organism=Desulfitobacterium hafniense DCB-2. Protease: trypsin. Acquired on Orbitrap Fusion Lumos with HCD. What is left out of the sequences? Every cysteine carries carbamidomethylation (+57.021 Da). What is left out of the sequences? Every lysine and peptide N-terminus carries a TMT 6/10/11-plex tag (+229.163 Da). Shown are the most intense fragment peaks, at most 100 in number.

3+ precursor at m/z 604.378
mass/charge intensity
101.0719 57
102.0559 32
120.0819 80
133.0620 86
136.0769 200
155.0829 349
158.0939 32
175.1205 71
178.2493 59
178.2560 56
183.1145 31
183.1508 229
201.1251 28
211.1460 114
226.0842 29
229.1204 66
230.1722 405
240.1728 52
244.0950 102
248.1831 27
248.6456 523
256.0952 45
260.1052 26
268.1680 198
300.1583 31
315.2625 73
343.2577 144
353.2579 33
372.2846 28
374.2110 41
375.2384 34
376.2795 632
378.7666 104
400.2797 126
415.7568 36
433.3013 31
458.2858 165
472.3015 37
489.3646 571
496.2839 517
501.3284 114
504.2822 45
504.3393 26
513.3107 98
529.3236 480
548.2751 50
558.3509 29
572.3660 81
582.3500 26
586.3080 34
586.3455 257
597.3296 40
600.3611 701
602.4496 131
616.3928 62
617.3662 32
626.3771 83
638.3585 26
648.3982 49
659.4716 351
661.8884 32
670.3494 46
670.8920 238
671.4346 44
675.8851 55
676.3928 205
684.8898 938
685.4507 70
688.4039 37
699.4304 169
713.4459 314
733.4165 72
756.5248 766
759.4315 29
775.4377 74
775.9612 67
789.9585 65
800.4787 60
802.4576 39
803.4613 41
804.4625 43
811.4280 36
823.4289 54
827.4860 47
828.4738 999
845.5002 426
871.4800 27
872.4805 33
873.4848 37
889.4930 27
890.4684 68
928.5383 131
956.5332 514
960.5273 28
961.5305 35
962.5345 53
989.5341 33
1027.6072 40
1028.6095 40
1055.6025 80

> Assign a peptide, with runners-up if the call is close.
LGEALDQVPGIIK
Confidence: very strong

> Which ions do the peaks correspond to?
101.0719: Q immonium, 102.0559: E immonium, 155.0829: int. PG, 201.1251: int. LD-CO, 229.1204: int. LD, 230.1722: whole tag, 244.0950: int. DQ, 268.1680: int. PGI, 300.1583: int. ALD, 315.2625: a1, 343.2577: b1, 372.2846: a2, 376.2795: y1, 378.7666: y5++, 400.2797: b2, 489.3646: y2, 501.3284: a3, 529.3236: b3, 572.3660: a4, 582.3500: b4-H2O, 600.3611: b4, 602.4496: y3, 659.4716: y4, 685.4507: a5, 713.4459: b5, 756.5248: y5, 800.4787: a6, 828.4738: b6, 928.5383: a7, 956.5332: b7, 1027.6072: a8, 1028.6095: a8 M+1, 1055.6025: b8
Probable co-eluting peptide: LGEFM[Oxidation]VDSALESLR (3+, m/z 604.66): 175.1205: y1, 375.2384: y3, 504.2822: y4, 617.3662: y5, 676.3928: b4, 688.4039: y6, 775.4377: y7, 823.4289: b5, 890.4684: y8, 989.5341: y9